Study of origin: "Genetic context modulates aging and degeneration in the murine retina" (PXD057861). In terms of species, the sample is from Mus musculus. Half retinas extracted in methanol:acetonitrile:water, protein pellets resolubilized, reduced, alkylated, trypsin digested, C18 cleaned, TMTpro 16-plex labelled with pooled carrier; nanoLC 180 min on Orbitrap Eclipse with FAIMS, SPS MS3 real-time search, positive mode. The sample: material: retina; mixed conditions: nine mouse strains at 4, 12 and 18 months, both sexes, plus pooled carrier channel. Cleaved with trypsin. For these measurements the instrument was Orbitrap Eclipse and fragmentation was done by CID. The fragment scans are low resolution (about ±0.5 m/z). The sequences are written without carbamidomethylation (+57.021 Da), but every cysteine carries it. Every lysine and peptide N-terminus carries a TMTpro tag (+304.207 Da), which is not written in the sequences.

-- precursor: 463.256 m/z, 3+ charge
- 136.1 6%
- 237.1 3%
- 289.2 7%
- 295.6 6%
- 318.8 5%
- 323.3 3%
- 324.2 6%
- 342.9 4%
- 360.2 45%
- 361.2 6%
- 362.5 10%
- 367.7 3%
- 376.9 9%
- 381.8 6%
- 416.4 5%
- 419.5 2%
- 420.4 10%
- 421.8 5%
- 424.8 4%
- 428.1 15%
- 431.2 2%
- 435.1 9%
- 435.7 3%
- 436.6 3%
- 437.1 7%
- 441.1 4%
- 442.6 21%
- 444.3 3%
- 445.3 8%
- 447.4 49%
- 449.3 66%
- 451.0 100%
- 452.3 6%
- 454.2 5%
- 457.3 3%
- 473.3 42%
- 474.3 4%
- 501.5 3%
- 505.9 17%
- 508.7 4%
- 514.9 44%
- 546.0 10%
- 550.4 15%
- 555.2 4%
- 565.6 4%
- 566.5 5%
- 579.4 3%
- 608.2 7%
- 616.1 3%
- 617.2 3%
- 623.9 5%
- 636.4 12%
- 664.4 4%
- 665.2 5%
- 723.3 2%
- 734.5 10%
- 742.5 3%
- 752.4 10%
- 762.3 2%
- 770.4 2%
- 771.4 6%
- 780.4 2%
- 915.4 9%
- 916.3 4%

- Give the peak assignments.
  - 289.2: y2
- 360.2: y3
- 473.3: y4
- 636.4: y5
- 318.8: y5++
- 723.3: y6
- 362.5: y6++
- 780.4: y7
- 752.4: b5
- 376.9: b5++
- 915.4: b6
- 514.9: b7++
- 550.4: b8++
- 762.3: y7-H2O
- 734.5: b5-H2O
- 449.3: b6-H2O++
- 505.9: b7-H2O++
- 136.1: imm Y
- 361.2: y3 iso1
- 474.3: y4 iso1
- 916.3: b6 iso1

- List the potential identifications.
  TTTGSYIANR, probability 0.99

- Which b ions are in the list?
  b5, b6, b7 and b8.

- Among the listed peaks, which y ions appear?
  y2, y3, y4, y5, y6 and y7.